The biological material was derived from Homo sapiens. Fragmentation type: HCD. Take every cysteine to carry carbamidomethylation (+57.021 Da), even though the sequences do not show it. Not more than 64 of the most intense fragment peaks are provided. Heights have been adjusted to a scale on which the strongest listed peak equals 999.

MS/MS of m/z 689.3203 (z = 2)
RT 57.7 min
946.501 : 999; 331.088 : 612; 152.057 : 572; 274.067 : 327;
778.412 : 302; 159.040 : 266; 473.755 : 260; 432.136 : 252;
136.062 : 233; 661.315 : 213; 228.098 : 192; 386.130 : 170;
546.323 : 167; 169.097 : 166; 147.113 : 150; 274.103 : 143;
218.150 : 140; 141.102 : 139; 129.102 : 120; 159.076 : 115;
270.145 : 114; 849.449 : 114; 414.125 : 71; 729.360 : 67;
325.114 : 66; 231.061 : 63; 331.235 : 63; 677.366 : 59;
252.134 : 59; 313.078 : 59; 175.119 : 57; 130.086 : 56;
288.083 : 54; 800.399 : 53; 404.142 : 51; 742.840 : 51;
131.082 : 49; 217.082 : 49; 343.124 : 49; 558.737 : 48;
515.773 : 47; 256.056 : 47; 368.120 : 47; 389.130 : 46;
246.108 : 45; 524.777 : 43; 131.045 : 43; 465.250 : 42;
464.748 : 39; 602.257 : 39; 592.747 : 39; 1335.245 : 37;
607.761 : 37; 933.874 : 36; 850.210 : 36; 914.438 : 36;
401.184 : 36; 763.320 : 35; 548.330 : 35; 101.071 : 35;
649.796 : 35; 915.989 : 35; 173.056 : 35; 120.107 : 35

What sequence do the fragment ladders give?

The precursor has m/z 689.3203 and charge 2+, which gives a neutral mass of 1376.626 Da.

The y ions, taken from the C-terminus, build up from water plus a proton (19.018):
y1 147.113: +128.095 = K
y2 218.150: +71.037 = A
y3 331.235: +113.085 = L/I
y5 546.323: +215.088 = a gap (could be N + T, or Q + S, in either order)
y6 677.366: +131.043 = M
y7 778.412: +101.046 = T
y8 849.449: +71.037 = A
y9 946.501: +97.052 = P
Subtracting the last y ion from MH+: 431.13 = unidentified residues

b series from the N-terminal end, starting value H+ (1.007):
b1 159.040: +158.033 = D with the terminal +43.01
b2 274.067: +115.027 = D
b3 331.088: +57.021 = G
b4 432.136: +101.048 = T

Putting the steps together: [+43.0058]-DDGTPATM(215.088 Da)LAK. This is not a full sequence. Leu and Ile weigh the same, so both are written L.

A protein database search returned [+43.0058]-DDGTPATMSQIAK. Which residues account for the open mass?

Gap 215.088 -> SQ (215.091)
Its calculated mass is 1376.624 Da, and the precursor gives 1376.626.

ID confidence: 99%
Explained peaks:
101.071	imm. Q
129.102	y1-H2O+
130.086	y1-NH3+
131.045	a1+
131.082	int(GT-CO)
141.102	int(PA-CO)
147.113	y1+
159.040	b1+
159.076	int(GT)
169.097	int(PA)
173.056	int(DG)
218.150	y2+
252.134	int(TPA-H2O)
256.056	b2-H2O+
270.145	int(TPA)
274.067	b2+
274.103	int(DGT)
313.078	b3-H2O+
331.088	b3+
331.235	y3+
401.184	int(PATM)
404.142	a4+
414.125	b4-H2O+
432.136	b4+
464.748	y9-H2O++
465.250	y9-H2O++ iso1
473.755	y9++
546.323	y5+
677.366	y6+
778.412	y7+
849.449	y8+
946.501	y9+